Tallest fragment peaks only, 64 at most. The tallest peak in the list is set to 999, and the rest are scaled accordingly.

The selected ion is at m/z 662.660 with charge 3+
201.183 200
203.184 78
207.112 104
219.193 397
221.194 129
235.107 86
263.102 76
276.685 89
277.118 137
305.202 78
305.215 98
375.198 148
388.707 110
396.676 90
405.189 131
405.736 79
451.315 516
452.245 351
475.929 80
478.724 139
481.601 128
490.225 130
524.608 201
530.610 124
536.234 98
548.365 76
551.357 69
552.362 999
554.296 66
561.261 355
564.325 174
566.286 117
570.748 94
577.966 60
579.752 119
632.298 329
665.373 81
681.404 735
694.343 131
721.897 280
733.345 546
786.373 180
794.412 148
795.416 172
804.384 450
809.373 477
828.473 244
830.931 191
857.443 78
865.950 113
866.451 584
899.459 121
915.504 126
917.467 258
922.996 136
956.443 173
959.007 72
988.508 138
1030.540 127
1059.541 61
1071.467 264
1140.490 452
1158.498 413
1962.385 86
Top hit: [+304.2054]-M[+15.9949]NQDFDSFETK[+304.2054]
Reliability: confident, 99%
Mods: an iTRAQ 8-plex tag on the N-terminus, oxidation on M1 and an iTRAQ 8-plex tag on K11
Elemental formula: C72[13C]14H132N20[15N]2O29S
Neutral mass: 1984.958 Da
Explained peaks:
201.183 200 ?
203.184 78 ?
207.112 104 internal SF-CO
219.193 397 ?
221.194 129 ?
235.107 86 internal SF
263.102 76 internal DF
276.685 89 y2++
277.118 137 internal FE
305.202 78 ?
305.215 98 cleaved tag
375.198 148 ?
388.707 110 ?
396.676 90 ?
405.189 131 ?
405.736 79 y4-H2O++
451.315 516 y1+
452.245 351 b1+
475.929 80 ?
478.724 139 ?
481.601 128 ?
490.225 130 ?
524.608 201 ?
530.610 124 ?
536.234 98 ?
548.365 76 ?
551.357 69 ?
552.362 999 y2+
554.296 66 ?
561.261 355 ?
564.325 174 ?
566.286 117 b2+
570.748 94 ?
577.966 60 ?
579.752 119 ?
632.298 329 ?
665.373 81 ?
681.404 735 y3+
694.343 131 b3+
721.897 280 ?
733.345 546 ?
786.373 180 ?
794.412 148 ?
795.416 172 ?
804.384 450 ?
809.373 477 b4+
828.473 244 y4+
830.931 191 ?
857.443 78 ?
865.950 113 ?
866.451 584 ?
899.459 121 ?
915.504 126 y5+
917.467 258 ?
922.996 136 ?
956.443 173 b5+
959.007 72 ?
988.508 138 ?
1030.540 127 y6+
1059.541 61 ?
1071.467 264 b6+
1140.490 452 b7-H2O+
1158.498 413 b7+
1962.385 86 ?

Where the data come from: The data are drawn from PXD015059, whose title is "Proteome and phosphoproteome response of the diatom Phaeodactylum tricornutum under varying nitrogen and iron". Species sampled: Phaeodactylum tricornutum. Sample conditions: material: cells; fraction: fraction 4. Recorded on LTQ Orbitrap Velos.